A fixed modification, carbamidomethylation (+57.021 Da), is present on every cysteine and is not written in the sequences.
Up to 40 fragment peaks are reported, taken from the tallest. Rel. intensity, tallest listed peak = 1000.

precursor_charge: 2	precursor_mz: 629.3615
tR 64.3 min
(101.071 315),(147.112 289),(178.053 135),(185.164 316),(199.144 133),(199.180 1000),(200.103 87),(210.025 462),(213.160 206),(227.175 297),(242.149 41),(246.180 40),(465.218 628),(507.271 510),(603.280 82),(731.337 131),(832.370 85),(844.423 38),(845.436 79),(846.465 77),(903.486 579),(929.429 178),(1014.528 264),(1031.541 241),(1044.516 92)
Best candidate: IIQGSGNQTLVK
Estimated probability: 90%
PTMs: none
Elemental formula: C54H96N16O18
Matched intensity: 62%
Bonds covered: 5 of 11
Residues the ladder does not order: S5-L10
Fragment assignments: {"101.071": "imm Q", "147.112": "y1", "185.164": "int LV-28", "199.180": "a2", "213.160": "int LV", "227.175": "b2", "242.149": "int IQ", "246.180": "y2", "507.271": "y10-18^2+", "846.465": "y8", "903.486": "y9", "1031.541": "y10"}

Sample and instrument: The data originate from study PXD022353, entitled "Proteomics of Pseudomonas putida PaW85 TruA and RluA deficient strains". Sample source (organism): Pseudomonas putida KT2440. Sample conditions: strain: PaW85 (KT2440 isogenic); material: whole cells; genotype: truA deletion; medium: M9 glucose + casamino acids; time: mid-log phase. The sample was digested using trypsin. Spectra from LTQ Orbitrap XL.